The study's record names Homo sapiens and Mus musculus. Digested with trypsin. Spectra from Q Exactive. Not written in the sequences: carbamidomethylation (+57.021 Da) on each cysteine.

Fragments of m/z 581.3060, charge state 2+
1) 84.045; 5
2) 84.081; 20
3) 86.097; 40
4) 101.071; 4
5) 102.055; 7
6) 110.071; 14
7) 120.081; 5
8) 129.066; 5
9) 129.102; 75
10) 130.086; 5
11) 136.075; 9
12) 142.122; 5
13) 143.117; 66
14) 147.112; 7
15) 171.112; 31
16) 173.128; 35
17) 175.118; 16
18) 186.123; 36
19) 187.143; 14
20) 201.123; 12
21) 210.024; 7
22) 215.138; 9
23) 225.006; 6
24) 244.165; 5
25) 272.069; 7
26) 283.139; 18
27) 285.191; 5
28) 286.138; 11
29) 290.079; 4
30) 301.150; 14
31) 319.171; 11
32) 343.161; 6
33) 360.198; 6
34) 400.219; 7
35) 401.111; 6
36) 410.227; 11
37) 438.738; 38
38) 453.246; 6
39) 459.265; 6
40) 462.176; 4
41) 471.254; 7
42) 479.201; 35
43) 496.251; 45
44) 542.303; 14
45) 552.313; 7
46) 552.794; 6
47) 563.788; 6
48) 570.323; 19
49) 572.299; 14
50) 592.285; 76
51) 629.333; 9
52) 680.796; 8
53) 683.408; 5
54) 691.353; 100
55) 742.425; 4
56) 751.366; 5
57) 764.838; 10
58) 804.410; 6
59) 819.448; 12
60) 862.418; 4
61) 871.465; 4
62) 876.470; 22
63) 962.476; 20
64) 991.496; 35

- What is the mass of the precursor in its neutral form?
  By the relation M = (m/z − 1.00728) × 2, M is 1160.597 Da.

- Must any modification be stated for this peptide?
  No, nothing to report.

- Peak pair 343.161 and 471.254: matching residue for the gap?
  The spacing comes out at 128.093. That corresponds to lysine (K), residue mass 128.095.

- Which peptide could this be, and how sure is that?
  GLDGKVICGSR, probability 99%

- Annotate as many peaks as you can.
  84.081: imm. K-NH3
86.097: imm. L/I
143.117: a2
171.112: b2
175.118: y1
186.123: GK internal
285.191: GKV internal
286.138: b3
301.150: DGK internal
319.171: y3
343.161: b4
400.219: DGKV internal
410.227: y7²⁺
438.738: y8²⁺
453.246: b5-H2O
462.176: y4-NH3
471.254: b5
479.201: y4
496.251: y9²⁺
552.313: b6-H2O
552.794: y10²⁺
570.323: b6
572.299: parent-H2O²⁺
592.285: y5
683.408: b7
691.353: y6
819.448: y7
876.470: y8
991.496: y9

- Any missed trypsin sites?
  1, after K5.

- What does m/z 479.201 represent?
  m/z 479.201 represents y4, namely the last 4 residues (CGSR), charge 1+.

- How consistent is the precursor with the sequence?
  The theoretical m/z is 581.3059, which gives an error of +0.2 ppm.

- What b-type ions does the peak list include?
  b2, b3, b4, b5, b6 and b7.